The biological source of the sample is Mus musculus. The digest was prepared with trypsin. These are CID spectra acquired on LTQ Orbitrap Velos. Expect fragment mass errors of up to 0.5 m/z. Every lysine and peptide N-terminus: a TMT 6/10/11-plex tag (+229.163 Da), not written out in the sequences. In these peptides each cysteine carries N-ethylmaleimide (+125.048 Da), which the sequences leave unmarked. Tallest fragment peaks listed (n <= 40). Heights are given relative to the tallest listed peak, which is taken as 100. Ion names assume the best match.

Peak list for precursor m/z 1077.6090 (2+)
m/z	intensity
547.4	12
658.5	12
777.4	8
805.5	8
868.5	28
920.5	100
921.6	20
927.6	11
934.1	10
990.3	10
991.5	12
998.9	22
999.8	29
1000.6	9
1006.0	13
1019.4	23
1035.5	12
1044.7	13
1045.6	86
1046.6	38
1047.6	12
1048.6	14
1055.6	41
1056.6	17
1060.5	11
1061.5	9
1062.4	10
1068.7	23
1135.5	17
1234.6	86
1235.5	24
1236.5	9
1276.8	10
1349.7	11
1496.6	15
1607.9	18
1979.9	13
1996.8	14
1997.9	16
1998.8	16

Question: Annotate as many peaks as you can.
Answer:
- y(4)+, 547.4
- y(8)+, 991.5
- y(9)+ +G, 1048.6
- y(10)+ +S, 1135.5
- y(11)+ +V, 1234.6
- y(12)+ +D, 1349.7
- y(13)+ +F, 1496.6
- y(14)++ +K, 927.6
- b(2)+ +AK, 658.5
- b(3)+ +F, 805.5
- b(4)+ +D, 920.5
- b(8)+, 1276.8
- b(11)+ +TTE, 1607.9
- b(12)++ +Q, 868.5
- b(13)++ +M, 934.1
- b(14)+ +L, 1979.9
- y(6)+ or a(3)+, 777.4
- parent-H2O++, 1068.7
- b(4)+ 13C, 921.6
- y(11)+ 13C, 1235.5

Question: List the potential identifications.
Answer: {"AKFDVSGLTTEQMLR": 0.99}

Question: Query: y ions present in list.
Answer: y4, y8, y9, y10, y11, y12, y13 and y14.